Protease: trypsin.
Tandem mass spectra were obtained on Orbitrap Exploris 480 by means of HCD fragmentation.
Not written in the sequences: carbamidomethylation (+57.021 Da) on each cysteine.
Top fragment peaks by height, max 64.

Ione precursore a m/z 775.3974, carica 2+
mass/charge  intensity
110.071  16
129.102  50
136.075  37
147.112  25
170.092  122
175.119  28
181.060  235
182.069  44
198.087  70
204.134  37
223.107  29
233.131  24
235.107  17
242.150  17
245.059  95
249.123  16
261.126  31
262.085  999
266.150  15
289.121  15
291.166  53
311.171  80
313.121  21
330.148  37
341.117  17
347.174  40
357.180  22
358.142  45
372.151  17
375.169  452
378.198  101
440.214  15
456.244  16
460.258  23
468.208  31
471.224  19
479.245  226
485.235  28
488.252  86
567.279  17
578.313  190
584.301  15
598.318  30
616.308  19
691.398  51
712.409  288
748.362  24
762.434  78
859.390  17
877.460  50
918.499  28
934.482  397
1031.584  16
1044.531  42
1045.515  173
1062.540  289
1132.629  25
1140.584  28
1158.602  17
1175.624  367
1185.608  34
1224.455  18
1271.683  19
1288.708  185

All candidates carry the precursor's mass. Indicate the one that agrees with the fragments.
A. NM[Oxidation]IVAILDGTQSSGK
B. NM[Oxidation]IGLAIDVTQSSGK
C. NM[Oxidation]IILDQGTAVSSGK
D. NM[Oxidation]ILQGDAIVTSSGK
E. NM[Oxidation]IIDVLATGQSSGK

Final answer: D, NM[Oxidation]ILQGDAIVTSSGK.

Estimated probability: 0.99
Marked peaks: y1-H2O 129.10, y1 147.11, b2-CH4SO 198.09, y2 204.13, int. M[Oxidation]I-CO 233.13, int. LQ 242.15, b2-NH3 245.06, int. M[Oxidation]I 261.13, b2 262.09, y3 291.17, b3-CH4SO 311.17, a3 347.17, b3-NH3 358.14, int. QGDA 372.15, b3 375.17, y4 378.20, a4 460.26, b4-NH3 471.22, y5 479.25, b4 488.25, y6 578.31, b5 616.31, y7 691.40, y8 762.43, b8 859.39, y9 877.46, y10 934.48, y11-H2O 1044.53, y11-NH3 1045.52, y11 1062.54, y12-NH3 1158.60, y12 1175.62, y13-NH3 1271.68, y13 1288.71